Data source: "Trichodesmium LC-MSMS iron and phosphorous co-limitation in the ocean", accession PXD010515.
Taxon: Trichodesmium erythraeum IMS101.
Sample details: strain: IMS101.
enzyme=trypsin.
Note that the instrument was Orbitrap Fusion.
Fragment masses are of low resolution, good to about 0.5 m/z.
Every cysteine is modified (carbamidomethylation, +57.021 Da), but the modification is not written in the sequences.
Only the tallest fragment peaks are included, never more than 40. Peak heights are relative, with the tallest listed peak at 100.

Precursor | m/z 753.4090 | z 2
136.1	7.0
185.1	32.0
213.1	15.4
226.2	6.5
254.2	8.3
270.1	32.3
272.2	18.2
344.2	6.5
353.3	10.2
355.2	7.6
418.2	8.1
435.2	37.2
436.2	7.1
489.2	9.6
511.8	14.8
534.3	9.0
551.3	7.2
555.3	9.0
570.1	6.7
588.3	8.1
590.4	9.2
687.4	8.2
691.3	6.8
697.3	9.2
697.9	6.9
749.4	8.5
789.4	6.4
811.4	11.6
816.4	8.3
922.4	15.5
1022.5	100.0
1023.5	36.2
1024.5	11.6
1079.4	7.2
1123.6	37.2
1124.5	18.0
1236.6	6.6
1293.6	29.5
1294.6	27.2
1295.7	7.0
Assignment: VIGLTPNNYVPYR
Certainty: 99%
Formula: C70H108N18O19 | Intensity explained: 71% | Cleavages seen: 8 of 12 | Taxon: Trichodesmium erythraeum | Stretches of unproven order: V1-I2, P6-N7, P11-R13
Peaks accounted for:
136.1	7.0 "immonium Y"
185.1	32.0 "a2"
213.1	15.4 "b2"
226.2	6.5 "unassigned"
254.2	8.3 "unassigned"
270.1	32.3 "b3"
272.2	18.2 "unassigned"
344.2	6.5 "unassigned"
353.3	10.2 "unassigned"
355.2	7.6 "a4"
418.2	8.1 "y3-17"
435.2	37.2 "y3"
436.2	7.1 "y3 iso1"
489.2	9.6 "unassigned"
511.8	14.8 "y8^2"
534.3	9.0 "y4"
551.3	7.2 "unassigned"
555.3	9.0 "unassigned"
570.1	6.7 "unassigned"
588.3	8.1 "unassigned"
590.4	9.2 "unassigned"
687.4	8.2 "unassigned"
691.3	6.8 "unassigned"
697.3	9.2 "y5"
697.9	6.9 "unassigned"
749.4	8.5 "unassigned"
789.4	6.4 "unassigned"
811.4	11.6 "y6"
816.4	8.3 "unassigned"
922.4	15.5 "unassigned"
1022.5	100.0 "y8"
1023.5	36.2 "y8 iso1"
1024.5	11.6 "unassigned"
1079.4	7.2 "unassigned"
1123.6	37.2 "y9"
1124.5	18.0 "y9 iso1"
1236.6	6.6 "y10"
1293.6	29.5 "y11"
1294.6	27.2 "y11 iso1"
1295.7	7.0 "unassigned"